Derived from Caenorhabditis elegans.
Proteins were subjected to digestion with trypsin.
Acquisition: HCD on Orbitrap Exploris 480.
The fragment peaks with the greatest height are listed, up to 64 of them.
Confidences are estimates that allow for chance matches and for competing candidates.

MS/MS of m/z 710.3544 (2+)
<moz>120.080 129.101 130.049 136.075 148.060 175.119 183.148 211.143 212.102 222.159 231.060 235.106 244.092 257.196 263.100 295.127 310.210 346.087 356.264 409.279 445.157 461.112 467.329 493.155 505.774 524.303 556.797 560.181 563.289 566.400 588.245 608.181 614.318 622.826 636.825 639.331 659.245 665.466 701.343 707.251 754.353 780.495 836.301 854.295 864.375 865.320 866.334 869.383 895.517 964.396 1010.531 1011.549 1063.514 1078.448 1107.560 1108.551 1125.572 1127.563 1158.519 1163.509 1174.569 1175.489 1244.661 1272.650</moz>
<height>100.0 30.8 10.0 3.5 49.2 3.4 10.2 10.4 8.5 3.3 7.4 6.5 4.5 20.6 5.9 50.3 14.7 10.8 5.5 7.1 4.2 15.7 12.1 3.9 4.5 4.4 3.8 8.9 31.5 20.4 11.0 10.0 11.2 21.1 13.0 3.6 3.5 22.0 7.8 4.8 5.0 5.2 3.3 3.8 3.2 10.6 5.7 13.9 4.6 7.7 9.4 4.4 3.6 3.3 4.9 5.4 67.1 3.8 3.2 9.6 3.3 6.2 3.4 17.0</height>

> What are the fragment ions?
[(120.080, "immonium F"), (1125.572, "b(10)"), (295.127, "y(2)"), (148.060, "y(1)"), (563.289, "b(10)++"), (665.466, "b(6)"), (257.196, "b(2)"), (566.400, "b(5)"), (1272.650, "b(11)"), (461.112, "internal-DDDD"), (310.210, "internal-PIV"), (636.825, "b(11)++"), (467.329, "b(4)"), (346.087, "internal-DDD"), (211.143, "internal-PI"), (183.148, "internal-PI-CO"), (130.049, "y(1)-H2O"), (1163.509, "y(10)"), (1010.531, "b(9)"), (701.343, "prec-H2O++"), (231.060, "internal-DD"), (409.279, "internal-PIVV"), (235.106, "internal-DF-CO"), (263.100, "internal-DF"), (1108.551, "b(10)-NH3"), (780.495, "b(7)"), (1107.560, "b(10)-H2O"), (895.517, "b(8)"), (505.774, "b(9)++"), (524.303, "internal-PIVVD"), (445.157, "internal-VDDD"), (493.155, "internal-DDDF"), (854.295, "y(7)"), (639.331, "internal-PIVVDD"), (836.301, "y(7)-H2O")]

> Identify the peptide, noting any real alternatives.
KKPIVVDDDDFE
Posterior probability: 99%

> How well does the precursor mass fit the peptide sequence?
Theoretical m/z = 710.3537, thus error = +0.9 ppm.